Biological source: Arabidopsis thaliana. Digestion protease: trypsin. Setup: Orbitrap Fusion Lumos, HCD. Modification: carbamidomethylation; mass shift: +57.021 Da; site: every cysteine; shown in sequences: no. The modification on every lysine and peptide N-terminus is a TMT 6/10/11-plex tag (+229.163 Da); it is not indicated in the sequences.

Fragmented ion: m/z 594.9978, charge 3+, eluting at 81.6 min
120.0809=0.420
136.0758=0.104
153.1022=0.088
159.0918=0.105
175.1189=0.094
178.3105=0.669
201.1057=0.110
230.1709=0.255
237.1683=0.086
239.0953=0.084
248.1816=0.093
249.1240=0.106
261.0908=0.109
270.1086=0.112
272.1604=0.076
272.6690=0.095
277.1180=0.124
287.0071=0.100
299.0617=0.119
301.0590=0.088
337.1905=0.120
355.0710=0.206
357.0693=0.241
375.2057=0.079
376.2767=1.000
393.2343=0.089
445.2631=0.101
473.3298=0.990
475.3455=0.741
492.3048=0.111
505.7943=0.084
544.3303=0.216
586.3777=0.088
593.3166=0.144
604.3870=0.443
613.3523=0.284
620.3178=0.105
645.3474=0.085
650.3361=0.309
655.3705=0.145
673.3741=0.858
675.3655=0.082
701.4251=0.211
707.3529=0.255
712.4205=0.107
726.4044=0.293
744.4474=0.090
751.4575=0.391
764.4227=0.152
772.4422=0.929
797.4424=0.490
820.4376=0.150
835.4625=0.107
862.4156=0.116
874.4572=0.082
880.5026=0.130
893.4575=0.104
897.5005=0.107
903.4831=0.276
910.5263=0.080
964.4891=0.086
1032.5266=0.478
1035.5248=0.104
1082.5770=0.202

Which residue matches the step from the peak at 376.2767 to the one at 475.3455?
The step is 99.0688; valine (V) has residue mass 99.0684 and matches it.

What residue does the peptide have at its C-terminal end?
The residue is lysine (K).

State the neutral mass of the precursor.
1781.972 Da = 3 × (m/z − 1.00728).

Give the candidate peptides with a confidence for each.
SQVEVMEFEVK
Probability correct: 0.99
Competing matches: none close

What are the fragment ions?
[(120.0809, "imm. F"), (230.1709, "whole tag"), (249.1240, "int EF-CO"), (261.0908, "int ME"), (277.1180, "int EF"), (376.2767, "y1"), (445.2631, "b2"), (475.3455, "y2"), (544.3303, "b3"), (586.3777, "y3-H2O"), (604.3870, "y3"), (673.3741, "b4"), (744.4474, "a5"), (751.4575, "y4"), (772.4422, "b5"), (880.5026, "y5"), (903.4831, "b6"), (1032.5266, "b7")]

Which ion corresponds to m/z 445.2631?
The ion observed at m/z 445.2631 is b2. It represents the first 2 residues (SQ), charge 1+.

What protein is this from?
Transmembrane emp24 domain-containing protein p24delta10 (At1g69460, Q8VY92), residues 138 to 148; number of other genes with the same peptide: 1.

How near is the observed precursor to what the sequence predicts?
The calculated m/z comes out at 594.9952, for an error of +4.3 ppm.

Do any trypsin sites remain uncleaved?
Missed cleavages: none.